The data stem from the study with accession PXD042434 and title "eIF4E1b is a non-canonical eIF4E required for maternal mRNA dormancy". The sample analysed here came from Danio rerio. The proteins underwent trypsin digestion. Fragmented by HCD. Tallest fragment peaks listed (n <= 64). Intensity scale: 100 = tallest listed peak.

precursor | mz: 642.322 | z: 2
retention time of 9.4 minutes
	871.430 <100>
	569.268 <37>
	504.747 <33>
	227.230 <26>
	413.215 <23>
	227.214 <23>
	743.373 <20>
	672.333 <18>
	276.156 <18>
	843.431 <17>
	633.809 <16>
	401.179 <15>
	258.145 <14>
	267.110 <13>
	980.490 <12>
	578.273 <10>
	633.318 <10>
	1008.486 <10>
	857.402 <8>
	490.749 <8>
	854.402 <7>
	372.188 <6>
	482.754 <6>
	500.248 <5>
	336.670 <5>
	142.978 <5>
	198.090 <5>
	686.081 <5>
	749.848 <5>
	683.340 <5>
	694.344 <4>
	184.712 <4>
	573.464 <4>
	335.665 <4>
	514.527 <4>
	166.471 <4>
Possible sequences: {"REDVTAAQHEK": 0.99}
Mods: none
Protein match: mRNA-decapping enzyme 1A isoform X1 (dcp1a, A0AC58G6G4)
Order taken from the database: R1-D3, T5-A6
Labelled peaks:
276.156 y2+ +EK
413.215 y3+ +H
401.179 b3+ +RED
500.248 b4+ +V
672.333 b6+ +TA
336.670 b6++
743.373 b7+ +A
372.188 b7++
871.430 b8+ +Q
1008.486 b9+ +H
504.747 b9++
569.268 b10++ +E
258.145 y2-H2O+
980.490 y9-H2O+
490.749 y9-H2O++
854.402 b8-NH3+
843.431 a8+
633.318 parent-H2O++
633.809 parent-NH3++
267.110 internal HE